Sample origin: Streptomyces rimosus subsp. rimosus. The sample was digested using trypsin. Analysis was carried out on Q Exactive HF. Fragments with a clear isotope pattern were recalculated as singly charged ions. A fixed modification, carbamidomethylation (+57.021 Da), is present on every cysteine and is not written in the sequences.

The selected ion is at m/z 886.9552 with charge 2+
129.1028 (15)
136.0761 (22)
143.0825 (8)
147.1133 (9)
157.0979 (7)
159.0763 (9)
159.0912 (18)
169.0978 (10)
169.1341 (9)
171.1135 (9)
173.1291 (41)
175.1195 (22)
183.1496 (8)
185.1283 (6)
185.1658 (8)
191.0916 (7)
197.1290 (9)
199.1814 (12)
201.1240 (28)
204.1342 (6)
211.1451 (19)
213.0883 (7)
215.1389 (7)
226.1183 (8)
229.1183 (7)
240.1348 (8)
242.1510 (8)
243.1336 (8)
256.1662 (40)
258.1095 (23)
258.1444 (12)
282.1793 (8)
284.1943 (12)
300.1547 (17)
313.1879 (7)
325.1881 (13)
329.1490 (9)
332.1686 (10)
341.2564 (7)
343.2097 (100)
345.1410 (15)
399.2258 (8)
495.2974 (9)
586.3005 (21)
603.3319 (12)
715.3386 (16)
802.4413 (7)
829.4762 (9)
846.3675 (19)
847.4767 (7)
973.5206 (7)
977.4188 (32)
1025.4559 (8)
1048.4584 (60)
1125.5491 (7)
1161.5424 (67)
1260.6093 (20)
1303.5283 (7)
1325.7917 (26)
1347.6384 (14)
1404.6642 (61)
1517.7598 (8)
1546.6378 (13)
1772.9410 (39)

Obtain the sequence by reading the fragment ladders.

The precursor's neutral mass is 1771.896 Da, given m/z 886.9552 and charge 2+.

y fragments, read from the C-terminus, starting with one water and one proton (19.018):
y1 175.1195: +156.1017 = R
y3 343.2097: +168.0902 = perhaps A + P (order unknown)
y? 586.3005: +243.0908 = perhaps D + Q, or E + N, or G + W (order unknown)
y? 715.3386: +129.0381 = E
y? 977.4188: +262.0802 = perhaps D + F, or D + M(+15.99), or M + M (order unknown)
y? 1048.4584: +71.0396 = A
y? 1161.5424: +113.0840 = L/I
y? 1260.6093: +99.0669 = V
y? 1347.6384: +87.0291 = S
y? 1404.6642: +57.0258 = G
y? 1517.7598: +113.0956 = L/I
Remainder from the last y ion to MH+: 255.14 = a gap, left open

Series: b; read from: N-terminus; start: a proton (1.007):
b? 157.0979: +156.0906 = perhaps R, or G + V (order unknown)
b? 256.1662: +99.0683 = V

Sequence with mass gaps: (156.0906 Da)VLGSVLA(262.0802 Da)E(243.0908 Da)(168.0902 Da)R. Mass does not tell L from I, so L stands for either.

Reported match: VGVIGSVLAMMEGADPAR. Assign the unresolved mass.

VG weighs 156.090, for the gap of 156.0906.
MM weighs 262.081, for the gap of 262.0802.
GAD weighs 243.086, for the gap of 243.0908.
PA weighs 168.090, for the gap of 168.0902.
Whole peptide: calculated 1771.896 Da, measured 1771.896.

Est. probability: 99%
Ion assignments: y1 175.1195; y3 343.2097; y6 586.3005; y7 715.3386; y9 977.4188; y10 1048.4584; y11 1161.5424; y12 1260.6093; y13 1347.6384; y14 1404.6642; y15 1517.7598; b2 157.0979; b3 256.1662; b6-H2O 495.2974; a2 129.1028; internal PA 169.0978; internal IG 171.1135; internal LA 185.1283; internal DP 213.0883; internal IGS-H2O 240.1348; internal EGA 258.1095; internal IGS 258.1444